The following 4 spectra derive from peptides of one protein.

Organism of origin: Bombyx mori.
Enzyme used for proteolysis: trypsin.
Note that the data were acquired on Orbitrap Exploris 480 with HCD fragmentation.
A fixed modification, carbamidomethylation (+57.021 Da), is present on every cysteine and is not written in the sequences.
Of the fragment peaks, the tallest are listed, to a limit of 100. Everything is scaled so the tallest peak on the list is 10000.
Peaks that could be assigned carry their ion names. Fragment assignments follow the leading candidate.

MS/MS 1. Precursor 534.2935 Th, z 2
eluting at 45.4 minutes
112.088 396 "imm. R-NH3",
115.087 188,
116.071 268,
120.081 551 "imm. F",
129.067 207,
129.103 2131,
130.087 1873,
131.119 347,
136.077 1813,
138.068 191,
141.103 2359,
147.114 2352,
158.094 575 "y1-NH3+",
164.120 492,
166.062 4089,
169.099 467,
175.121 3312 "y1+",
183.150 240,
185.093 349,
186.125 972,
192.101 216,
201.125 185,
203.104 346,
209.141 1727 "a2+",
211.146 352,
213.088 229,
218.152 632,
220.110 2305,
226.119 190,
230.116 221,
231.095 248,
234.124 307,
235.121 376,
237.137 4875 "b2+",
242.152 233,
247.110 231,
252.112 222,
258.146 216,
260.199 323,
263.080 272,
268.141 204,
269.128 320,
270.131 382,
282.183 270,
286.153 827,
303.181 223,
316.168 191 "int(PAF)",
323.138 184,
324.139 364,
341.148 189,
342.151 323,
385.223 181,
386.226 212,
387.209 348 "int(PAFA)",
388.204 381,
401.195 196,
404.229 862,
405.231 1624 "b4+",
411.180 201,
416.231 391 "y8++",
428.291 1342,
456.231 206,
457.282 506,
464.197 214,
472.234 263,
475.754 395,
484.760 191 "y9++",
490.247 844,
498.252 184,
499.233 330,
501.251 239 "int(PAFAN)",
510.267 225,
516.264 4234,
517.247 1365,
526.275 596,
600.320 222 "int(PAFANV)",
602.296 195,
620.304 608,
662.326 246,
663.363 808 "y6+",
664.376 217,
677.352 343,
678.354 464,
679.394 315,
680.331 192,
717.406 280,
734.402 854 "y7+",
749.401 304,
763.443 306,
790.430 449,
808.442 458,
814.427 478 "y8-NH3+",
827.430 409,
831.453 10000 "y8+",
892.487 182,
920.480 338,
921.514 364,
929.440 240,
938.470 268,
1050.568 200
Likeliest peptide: VHPAFANVGR
Assignment confidence: very likely, 95%

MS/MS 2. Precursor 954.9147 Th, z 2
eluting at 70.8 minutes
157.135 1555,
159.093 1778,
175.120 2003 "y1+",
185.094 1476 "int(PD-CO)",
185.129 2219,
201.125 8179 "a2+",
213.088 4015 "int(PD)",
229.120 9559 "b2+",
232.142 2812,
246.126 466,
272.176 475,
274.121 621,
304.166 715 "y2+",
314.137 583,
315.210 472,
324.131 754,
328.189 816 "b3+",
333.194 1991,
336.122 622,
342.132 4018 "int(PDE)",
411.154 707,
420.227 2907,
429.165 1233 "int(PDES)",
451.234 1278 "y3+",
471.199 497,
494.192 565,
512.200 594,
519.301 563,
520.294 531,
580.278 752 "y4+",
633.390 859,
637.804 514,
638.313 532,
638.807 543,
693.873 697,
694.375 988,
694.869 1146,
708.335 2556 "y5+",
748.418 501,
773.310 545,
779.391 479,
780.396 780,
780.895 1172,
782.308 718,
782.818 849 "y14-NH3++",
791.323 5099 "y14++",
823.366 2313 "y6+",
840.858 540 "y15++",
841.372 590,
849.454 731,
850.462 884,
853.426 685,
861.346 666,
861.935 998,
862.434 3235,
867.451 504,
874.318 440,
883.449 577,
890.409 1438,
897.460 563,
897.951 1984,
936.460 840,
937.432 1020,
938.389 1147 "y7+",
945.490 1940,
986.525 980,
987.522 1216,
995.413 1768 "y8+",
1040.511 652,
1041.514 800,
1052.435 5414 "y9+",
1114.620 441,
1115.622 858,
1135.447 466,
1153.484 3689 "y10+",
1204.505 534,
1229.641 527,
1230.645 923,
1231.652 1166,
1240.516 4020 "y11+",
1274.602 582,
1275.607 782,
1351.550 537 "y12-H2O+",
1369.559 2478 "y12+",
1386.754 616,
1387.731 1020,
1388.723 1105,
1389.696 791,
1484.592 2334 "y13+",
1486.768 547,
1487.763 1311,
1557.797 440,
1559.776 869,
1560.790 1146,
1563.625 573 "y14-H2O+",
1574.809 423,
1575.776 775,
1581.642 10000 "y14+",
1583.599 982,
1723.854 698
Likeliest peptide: DLVPDESTGGDDQEFER
Assignment confidence: near certain, 99%

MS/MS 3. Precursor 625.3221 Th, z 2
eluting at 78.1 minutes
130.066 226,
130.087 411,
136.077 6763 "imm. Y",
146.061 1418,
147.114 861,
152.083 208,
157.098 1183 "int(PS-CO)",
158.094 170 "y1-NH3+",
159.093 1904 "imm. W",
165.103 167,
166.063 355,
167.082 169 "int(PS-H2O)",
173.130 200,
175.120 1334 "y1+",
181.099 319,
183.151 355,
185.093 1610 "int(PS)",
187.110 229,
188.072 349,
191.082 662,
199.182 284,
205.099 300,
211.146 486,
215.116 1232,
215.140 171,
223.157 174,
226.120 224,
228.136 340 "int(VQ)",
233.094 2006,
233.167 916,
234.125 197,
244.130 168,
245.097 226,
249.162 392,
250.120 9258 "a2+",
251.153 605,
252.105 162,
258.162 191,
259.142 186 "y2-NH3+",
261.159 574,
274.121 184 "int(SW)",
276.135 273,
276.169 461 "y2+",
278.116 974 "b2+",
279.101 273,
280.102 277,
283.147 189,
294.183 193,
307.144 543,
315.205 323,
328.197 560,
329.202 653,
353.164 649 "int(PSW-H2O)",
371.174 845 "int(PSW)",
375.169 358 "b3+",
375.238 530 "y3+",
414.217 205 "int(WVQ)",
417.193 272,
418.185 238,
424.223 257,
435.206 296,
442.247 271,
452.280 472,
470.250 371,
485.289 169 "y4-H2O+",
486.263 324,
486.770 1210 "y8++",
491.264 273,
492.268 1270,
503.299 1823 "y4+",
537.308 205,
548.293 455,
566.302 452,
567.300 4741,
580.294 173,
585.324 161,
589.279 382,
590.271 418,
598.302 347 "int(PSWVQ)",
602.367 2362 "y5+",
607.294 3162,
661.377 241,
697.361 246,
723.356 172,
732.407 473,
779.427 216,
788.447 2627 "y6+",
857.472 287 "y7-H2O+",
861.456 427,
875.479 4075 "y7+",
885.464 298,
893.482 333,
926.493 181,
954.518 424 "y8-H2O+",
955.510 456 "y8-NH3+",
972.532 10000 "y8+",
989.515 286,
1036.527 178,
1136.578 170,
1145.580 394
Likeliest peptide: NYPSWVQVTR
Assignment confidence: near certain, 99%

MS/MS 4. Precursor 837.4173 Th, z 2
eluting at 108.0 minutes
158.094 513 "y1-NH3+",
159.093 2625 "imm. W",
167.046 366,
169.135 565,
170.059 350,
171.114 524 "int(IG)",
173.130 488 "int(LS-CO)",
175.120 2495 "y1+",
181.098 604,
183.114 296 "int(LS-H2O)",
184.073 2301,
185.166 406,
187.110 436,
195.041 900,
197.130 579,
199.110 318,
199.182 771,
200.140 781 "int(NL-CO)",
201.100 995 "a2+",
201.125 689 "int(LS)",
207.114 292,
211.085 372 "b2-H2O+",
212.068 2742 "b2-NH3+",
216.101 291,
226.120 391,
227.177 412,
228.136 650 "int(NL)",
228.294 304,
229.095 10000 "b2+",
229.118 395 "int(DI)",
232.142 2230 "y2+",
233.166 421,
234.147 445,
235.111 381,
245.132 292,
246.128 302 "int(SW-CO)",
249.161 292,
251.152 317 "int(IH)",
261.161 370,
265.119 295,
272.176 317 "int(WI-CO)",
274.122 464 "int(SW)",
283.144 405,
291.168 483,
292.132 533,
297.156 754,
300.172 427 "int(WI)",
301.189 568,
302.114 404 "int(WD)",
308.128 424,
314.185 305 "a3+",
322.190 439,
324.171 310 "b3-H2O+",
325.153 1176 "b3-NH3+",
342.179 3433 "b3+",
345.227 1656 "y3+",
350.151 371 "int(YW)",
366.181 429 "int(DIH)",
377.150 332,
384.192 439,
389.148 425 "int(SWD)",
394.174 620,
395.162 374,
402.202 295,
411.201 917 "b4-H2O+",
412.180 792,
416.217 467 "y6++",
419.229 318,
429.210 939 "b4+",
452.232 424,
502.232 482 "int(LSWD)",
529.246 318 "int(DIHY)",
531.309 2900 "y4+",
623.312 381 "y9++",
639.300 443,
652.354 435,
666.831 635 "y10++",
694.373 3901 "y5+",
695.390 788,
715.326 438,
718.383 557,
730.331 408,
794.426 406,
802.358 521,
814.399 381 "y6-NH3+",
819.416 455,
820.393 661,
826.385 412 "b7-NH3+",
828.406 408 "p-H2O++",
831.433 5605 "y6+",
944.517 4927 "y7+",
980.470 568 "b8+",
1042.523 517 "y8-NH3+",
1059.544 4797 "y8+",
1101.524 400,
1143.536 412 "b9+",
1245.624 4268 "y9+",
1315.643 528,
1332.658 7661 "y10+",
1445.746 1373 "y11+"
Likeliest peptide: NNLSWDIHYWIGR
Assignment confidence: near certain, 99%

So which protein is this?
Gelsolin-like domain-containing protein (A0A8R2HNI6).

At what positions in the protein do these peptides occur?
VHPAFANVGR (45-54), NNLSWDIHYWIGR (96-108), DLVPDESTGGDDQEFER (273-289), NYPSWVQVTR (364-373).

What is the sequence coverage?
That is 50 of 401 residues, so 12%.